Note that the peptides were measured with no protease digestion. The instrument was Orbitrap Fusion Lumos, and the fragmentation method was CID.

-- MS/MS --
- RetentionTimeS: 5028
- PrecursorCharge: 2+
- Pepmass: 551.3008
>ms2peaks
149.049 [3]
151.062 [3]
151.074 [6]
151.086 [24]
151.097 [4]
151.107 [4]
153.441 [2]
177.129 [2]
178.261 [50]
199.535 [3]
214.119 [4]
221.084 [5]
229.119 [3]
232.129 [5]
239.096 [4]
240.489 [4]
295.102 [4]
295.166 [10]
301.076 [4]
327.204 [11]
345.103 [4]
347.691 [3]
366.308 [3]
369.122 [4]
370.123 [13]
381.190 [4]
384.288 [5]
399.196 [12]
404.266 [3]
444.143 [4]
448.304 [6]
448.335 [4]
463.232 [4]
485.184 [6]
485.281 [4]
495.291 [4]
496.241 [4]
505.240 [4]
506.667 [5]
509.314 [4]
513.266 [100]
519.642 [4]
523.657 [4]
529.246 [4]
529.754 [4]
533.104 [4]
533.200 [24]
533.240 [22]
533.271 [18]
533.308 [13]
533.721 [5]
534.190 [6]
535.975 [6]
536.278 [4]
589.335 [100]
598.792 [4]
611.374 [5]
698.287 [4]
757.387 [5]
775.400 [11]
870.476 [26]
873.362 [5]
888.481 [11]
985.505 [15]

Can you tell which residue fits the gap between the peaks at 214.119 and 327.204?
That is a gap of 113.085, so it matches leucine or isoleucine (L/I) (residue mass 113.084).

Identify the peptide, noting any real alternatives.
- NVIGEPFLNV, probability 99%

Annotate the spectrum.
* 214.119 = b2
* 232.129 = y2
* 327.204 = b3
* 496.241 = b5-NH3
* 513.266 = b5
* 589.335 = y5
* 757.387 = b7
* 775.400 = y7
* 870.476 = b8
* 888.481 = y8